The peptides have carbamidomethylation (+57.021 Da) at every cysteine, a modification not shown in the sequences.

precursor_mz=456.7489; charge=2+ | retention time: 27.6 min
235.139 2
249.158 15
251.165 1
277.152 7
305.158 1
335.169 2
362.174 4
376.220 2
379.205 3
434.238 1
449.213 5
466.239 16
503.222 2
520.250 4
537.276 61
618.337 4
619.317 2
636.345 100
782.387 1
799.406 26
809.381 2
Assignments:
249.158: a2
277.152: b2
305.158: y2-NH3
376.220: b3
379.205: y3
449.213: y4-NH3
466.239: y4
520.250: y5-NH3
537.276: y5
618.337: y6-H2O
619.317: y6-NH3
636.345: y6
782.387: y7-NH3
799.406: y7
Top hit: LYVASGFR
Confidence: 99%
Elemental formula: C43H65N11O11
Precursor mass error: -3.6 ppm
Source protein: Beta-barrel assembly machine (BAM) protein BamB (bamB, A0A0H3C8T6)
Residues: 193-200

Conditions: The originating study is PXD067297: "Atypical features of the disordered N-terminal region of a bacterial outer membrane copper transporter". The sample comes from Caulobacter vibrioides NA1000. Sample details: strain: NA1000; medium: PYE. The peptides result from digestion with trypsin. Mass spectrometer used: timsTOF Pro.